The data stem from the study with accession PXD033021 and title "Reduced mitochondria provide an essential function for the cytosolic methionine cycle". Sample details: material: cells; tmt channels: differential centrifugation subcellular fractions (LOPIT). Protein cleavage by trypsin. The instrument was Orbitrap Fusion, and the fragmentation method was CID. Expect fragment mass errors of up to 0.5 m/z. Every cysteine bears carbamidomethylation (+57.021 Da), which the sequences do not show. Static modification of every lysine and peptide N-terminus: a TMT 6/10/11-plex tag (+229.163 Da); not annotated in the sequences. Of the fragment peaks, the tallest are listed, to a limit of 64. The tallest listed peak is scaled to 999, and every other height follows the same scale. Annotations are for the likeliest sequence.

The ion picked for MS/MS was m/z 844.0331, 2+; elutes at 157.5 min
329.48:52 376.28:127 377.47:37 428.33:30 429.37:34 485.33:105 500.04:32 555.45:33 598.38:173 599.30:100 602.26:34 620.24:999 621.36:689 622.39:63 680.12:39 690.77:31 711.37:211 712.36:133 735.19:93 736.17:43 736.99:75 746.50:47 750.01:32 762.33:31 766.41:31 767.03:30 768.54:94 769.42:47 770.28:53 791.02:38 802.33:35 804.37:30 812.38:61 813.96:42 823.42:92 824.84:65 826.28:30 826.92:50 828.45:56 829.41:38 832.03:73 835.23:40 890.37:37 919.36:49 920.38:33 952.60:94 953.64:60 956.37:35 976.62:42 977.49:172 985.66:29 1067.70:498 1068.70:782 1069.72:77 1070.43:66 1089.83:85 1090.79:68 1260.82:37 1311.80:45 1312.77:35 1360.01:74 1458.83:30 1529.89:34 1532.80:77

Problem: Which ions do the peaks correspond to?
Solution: 376.28 -> y1 +K, 620.24 -> y3 +PF, 976.62 -> y7, 1089.83 -> y8 +L, 428.33 -> b2 +VV, 485.33 -> b3 +G, 598.38 -> b4 +I, 711.37 -> b5 +L, 768.54 -> b6 +G, 952.60 -> b8 +AI, 1067.70 -> b9 +D, 1311.80 -> b11 +PF, 377.47 -> y1 M+1, 769.42 -> b6 M+1, 953.64 -> b8 M+1, 1090.79 -> y8 M+1, 1312.77 -> b11 M+1

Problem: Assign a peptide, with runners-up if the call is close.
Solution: VVGILGAIDPFK
Certainty: 99%
Close rivals: nothing close

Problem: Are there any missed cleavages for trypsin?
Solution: None.